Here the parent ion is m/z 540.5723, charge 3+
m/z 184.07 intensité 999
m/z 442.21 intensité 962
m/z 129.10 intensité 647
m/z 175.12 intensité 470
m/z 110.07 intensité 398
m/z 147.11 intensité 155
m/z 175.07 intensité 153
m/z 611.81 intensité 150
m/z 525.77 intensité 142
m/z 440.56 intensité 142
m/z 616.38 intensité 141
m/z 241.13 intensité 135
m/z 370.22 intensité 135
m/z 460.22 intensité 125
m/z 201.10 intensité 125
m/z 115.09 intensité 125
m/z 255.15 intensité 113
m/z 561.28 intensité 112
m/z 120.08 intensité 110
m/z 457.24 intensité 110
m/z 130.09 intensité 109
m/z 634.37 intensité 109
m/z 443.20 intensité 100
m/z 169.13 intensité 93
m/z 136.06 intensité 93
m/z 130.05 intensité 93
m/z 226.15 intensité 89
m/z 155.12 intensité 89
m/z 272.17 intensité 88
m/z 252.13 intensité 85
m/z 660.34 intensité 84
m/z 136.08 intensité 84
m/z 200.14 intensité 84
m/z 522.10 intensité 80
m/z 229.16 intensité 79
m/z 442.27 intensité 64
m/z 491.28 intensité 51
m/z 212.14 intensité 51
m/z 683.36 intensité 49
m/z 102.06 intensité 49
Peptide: DSPTAHVMPGS[+79.9663]RER (0.99)
Formula: C62H103N22O25PS
Monoisotopic mass: 1618.6923 Da
Error: +1.7 ppm
What each peak is: {"102.06": "b2 2+", "110.07": "immonium H", "175.12": "y1", "442.21": "y3-H2O", "460.22": "y3", "525.77": "y9-H3PO4 2+", "561.28": "y10-H3PO4 2+", "611.81": "y11-H3PO4 2+", "683.36": "y6-H3PO4"}

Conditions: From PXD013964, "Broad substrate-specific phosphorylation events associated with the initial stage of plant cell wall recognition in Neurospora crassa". Species sampled: Neurospora crassa. Conditions of this sample: strain: FGSC 2489; genotype: wild type; medium: Vogel's salts, pre-grown on 2% sucrose; treatment: no carbon; time: 1 hour; extract: IMAC phosphopeptide enrichment. The instrument used was Q Exactive. MS2 resolution: low (0.5 m/z tolerance).